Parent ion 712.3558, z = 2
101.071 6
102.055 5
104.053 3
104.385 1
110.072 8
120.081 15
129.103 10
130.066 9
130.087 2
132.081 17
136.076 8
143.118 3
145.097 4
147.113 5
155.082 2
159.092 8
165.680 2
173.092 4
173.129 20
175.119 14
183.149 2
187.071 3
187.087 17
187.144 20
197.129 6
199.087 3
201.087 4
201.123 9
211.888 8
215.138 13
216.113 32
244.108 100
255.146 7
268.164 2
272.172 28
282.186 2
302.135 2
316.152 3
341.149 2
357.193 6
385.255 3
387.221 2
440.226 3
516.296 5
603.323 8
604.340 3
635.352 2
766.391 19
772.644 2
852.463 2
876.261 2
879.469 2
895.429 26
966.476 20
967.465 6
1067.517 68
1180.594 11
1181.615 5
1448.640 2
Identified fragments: y1 (175.119), y2 (272.172), y3 (385.255), y4 (516.296), y5 (603.323), y6 (766.391), y7 (895.429), y8 (966.476), y9 (1067.517), y10 (1180.594), b2 (244.108), b3 (357.193), y2-NH3 (255.146), b4-H2O (440.226), a2 (216.113), int TA-CO (145.097), int TA-H2O (155.082), int TA (173.092), int IT-CO (187.144), int IT-H2O (197.129), int AE (201.087), int IT (215.138), int TAE (302.135), immonium E (102.055), immonium M (104.053), immonium Y (136.076), immonium W (159.092)
Proposed peptide: GWITAEYSMLPR, confident, 99%
Modifications: none
Precursor mass error: +0.3 ppm
Matched intensity: 71%
From protein: Ribonuclease PH (rph, P28619)
Neutral mass: 1422.697 Da
Order taken from the database: G1-W2

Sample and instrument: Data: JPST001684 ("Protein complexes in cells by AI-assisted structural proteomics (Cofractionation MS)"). The sample material stems from Bacillus subtilis subsp. subtilis str. 168. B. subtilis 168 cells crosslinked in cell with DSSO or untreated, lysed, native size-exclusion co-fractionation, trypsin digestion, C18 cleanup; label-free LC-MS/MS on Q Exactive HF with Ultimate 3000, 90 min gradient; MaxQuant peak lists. Sample conditions: strain: 168. Proteolysis was carried out with trypsin.